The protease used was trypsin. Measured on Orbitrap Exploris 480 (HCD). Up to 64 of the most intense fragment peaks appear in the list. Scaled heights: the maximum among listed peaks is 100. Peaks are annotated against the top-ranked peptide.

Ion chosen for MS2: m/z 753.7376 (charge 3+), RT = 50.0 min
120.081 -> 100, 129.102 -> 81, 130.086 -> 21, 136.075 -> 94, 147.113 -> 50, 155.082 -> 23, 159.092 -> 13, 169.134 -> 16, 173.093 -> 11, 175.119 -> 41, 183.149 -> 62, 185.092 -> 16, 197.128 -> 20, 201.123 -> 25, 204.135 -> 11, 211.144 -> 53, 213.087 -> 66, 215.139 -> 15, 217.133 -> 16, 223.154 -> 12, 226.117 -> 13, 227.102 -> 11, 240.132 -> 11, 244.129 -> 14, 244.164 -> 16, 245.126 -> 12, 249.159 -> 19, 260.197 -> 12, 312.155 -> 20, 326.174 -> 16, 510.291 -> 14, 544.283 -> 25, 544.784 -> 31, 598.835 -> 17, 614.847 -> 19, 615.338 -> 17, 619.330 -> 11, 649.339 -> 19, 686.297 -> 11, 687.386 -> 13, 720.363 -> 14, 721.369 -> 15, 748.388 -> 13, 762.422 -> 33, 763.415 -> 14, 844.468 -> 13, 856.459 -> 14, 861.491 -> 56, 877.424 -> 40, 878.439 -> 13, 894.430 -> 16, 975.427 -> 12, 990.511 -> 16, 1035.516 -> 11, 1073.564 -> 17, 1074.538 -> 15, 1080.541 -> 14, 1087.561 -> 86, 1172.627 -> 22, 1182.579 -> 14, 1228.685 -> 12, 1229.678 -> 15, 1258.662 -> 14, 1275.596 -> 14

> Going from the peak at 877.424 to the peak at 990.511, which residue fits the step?
Subtraction gives 113.087, which matches the residue mass of leucine or isoleucine (L/I) (113.084).

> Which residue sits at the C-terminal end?
Arginine, i.e. R.

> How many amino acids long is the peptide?
It contains 21 residues.

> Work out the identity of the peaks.
y1 +R at 175.119, y5 at 619.330, y6 +E at 748.388, y7 +E at 877.424, y8 +L at 990.511, y9 +P at 1087.561, y9^2 at 544.283, b7 at 649.339, b8 +L at 762.422, b9 +V at 861.491, b11 +PD at 1073.564, b12 +V at 1172.627, b9-NH3 at 844.468, int(VPD) at 312.155, y9^2 isotope at 544.784

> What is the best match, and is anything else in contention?
NAGVHGLLVPDVPLEETETLR, probability 99%

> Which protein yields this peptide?
Tryptophan synthase alpha chain (TRPA1, O22765), residues 128 to 148 (not unique: other genes encoding it, 2).